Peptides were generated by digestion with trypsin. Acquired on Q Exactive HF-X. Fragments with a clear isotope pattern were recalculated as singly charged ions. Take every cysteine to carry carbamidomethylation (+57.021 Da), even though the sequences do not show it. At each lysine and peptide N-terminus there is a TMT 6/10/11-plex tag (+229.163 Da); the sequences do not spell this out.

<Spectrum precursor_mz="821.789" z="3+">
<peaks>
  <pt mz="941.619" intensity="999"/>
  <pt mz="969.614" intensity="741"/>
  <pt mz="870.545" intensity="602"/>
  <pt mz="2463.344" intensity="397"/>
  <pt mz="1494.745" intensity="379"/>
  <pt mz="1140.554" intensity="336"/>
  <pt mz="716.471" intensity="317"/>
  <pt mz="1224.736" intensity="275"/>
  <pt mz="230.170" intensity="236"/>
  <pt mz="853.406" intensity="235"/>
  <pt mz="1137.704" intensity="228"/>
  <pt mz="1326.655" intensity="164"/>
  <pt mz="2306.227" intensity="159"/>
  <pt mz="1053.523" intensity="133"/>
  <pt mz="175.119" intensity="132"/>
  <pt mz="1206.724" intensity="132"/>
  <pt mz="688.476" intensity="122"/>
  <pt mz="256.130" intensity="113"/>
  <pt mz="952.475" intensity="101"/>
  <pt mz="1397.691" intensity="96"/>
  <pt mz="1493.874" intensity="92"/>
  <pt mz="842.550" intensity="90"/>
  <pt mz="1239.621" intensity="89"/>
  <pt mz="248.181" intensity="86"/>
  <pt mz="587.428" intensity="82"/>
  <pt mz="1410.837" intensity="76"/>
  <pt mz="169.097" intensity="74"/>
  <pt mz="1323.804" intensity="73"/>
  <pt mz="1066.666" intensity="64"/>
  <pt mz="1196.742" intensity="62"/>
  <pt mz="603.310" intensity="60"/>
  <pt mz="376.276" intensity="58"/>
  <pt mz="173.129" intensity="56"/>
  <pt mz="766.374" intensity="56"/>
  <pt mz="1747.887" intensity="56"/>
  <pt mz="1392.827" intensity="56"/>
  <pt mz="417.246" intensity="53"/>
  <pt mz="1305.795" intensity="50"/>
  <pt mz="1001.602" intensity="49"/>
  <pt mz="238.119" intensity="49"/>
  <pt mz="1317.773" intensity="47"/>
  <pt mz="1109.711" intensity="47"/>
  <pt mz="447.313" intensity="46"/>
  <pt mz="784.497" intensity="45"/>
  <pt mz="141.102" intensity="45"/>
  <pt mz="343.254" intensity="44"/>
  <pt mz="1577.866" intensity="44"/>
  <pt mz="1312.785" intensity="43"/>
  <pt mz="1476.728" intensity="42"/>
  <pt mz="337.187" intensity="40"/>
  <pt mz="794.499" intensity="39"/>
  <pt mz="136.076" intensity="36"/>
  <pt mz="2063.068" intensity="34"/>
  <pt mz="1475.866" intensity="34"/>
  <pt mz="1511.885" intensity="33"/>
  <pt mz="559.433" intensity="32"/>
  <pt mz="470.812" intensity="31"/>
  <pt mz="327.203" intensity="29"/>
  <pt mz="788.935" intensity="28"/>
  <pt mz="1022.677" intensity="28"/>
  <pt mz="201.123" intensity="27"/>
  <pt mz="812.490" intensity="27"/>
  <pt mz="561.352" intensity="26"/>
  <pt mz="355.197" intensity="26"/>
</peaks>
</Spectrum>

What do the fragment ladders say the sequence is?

Neutral mass 2462.345 Da (precursor m/z 821.789, 3+).

y ions read from the C-terminal end; the starting point is water plus a proton (19.018):
y1 175.119: +156.101 = R
y3 417.246: +242.127 = possibly E + L/I
y? 603.310: +186.064 = possibly W, or A + D, or E + G
y? 766.374: +163.064 = Y
y? 853.406: +87.032 = S
y? 952.475: +99.069 = V
y? 1053.523: +101.048 = T
y? 1140.554: +87.031 = S
y? 1239.621: +99.067 = V
y? 1326.655: +87.034 = S
y? 1397.691: +71.036 = A
y? 1494.745: +97.054 = P
y? 1747.887: +253.142 = possibly P + R
From the end of the y ladder to the whole peptide (MH+): 715.47 = possibly E + K(+229.16), after taking off the terminal +229.16

The b ions, taken from the N-terminus, build up from a proton (1.007):
b1 587.428: +586.421 = K(+229.16) with the terminal +229.16
b2 716.471: +129.043 = E
b4 870.545: +154.074 = possibly G + P
b5 969.614: +99.069 = V
b6 1066.666: +97.052 = P
b7 1137.704: +71.038 = A
b8 1224.736: +87.032 = S
b9 1323.804: +99.068 = V
b10 1410.837: +87.033 = S
b11 1511.885: +101.048 = T

So far the sequence reads KE<gap 154.074>VPASVSTVSY<gap 186.064><gap 242.127>R, with masses in place of the unread parts.

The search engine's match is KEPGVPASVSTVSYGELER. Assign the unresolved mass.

The gap of 154.074 is PG, calculated 154.074.
The gap of 186.064 is GE, calculated 186.064.
The gap of 242.127 is LE, calculated 242.127.
The whole peptide comes to 2462.342 Da, against 2462.345 measured.

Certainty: near certain
Explained peaks:
941.619  a5
969.614  b5
870.545  b4
2463.344  precursor
1494.745  y14
1140.554  y10
716.471  b2
1224.736  b8
230.170  tag ion
853.406  y7
1137.704  b7
1326.655  y12
1053.523  y9
175.119  y1
1206.724  b8-H2O
688.476  a2
256.130  internal PAS
952.475  y8
1397.691  y13
1493.874  b11-H2O
842.550  a4
1239.621  y11
587.428  b1
1410.837  b10
169.097  internal PA
1323.804  b9
1066.666  b6
1196.742  a8
603.310  y5
173.129  internal TV-CO
766.374  y6
1747.887  y17
1392.827  b10-H2O
417.246  y3
1305.795  b9-H2O
238.119  internal PAS-H2O
1109.711  a7
141.102  internal PA-CO
1476.728  y14-H2O
136.076  immonium Y
1511.885  b11
559.433  a1
201.123  internal TV
355.197  internal VPAS